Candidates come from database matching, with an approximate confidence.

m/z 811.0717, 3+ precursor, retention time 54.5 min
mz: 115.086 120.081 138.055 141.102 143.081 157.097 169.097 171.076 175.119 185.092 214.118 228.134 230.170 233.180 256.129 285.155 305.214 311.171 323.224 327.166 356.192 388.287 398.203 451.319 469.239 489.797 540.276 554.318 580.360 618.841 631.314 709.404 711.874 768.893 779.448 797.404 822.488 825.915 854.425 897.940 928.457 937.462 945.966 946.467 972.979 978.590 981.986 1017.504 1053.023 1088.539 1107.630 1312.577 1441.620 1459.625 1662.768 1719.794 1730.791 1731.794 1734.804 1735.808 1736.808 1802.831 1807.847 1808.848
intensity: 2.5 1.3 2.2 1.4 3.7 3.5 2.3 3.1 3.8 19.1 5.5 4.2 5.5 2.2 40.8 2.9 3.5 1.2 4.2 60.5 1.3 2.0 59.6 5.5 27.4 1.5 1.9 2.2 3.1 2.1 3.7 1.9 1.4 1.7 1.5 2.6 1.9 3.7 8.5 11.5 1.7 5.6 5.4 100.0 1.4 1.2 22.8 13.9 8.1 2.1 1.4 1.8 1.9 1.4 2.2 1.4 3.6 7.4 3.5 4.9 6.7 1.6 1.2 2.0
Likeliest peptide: [Acetyl]-AAAAAAAPSGGGGGGEEERLEEK[TMTpro] (0.99)
Monoisotopic mass: 2430.1948 Da
Mass error: -0.6 ppm
Share of listed intensity explained: 85%
Bonds covered: 19 of 22
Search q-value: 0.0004
Species: Homo sapiens
Precursor neutral mass: 2430.193 Da
Residues whose order the peaks leave open: A1-A2, G15-E16
Ion assignments: [(115.09, "int. AA-CO"), (141.10, "int. AP-CO"), (143.08, "int. AA"), (157.10, "a2"), (169.10, "int. AP"), (185.09, "b2"), (214.12, "int. AAA"), (228.13, "a3"), (256.13, "b3"), (285.16, "int. AAAA"), (305.21, "intact tag"), (311.17, "int. AAAP"), (327.17, "b4"), (398.20, "b5"), (451.32, "y1"), (469.24, "b6"), (489.80, "y5++"), (540.28, "b7"), (554.32, "y6++"), (580.36, "y2"), (618.84, "y7++"), (709.40, "y3"), (711.87, "y9++"), (768.89, "y11++"), (797.40, "y12++"), (822.49, "y4"), (825.92, "y13++"), (854.43, "y14++"), (897.94, "y15++"), (937.46, "y16-H2O++"), (946.47, "y16++"), (972.98, "y17-H2O++"), (978.59, "y5"), (981.99, "y17++"), (1017.50, "y18++"), (1053.02, "y19++"), (1088.54, "y20++"), (1107.63, "y6")]

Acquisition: The sample under study is from Homo sapiens. Digestion of the proteins employed trypsin. Acquisition: HCD on Orbitrap Exploris 480.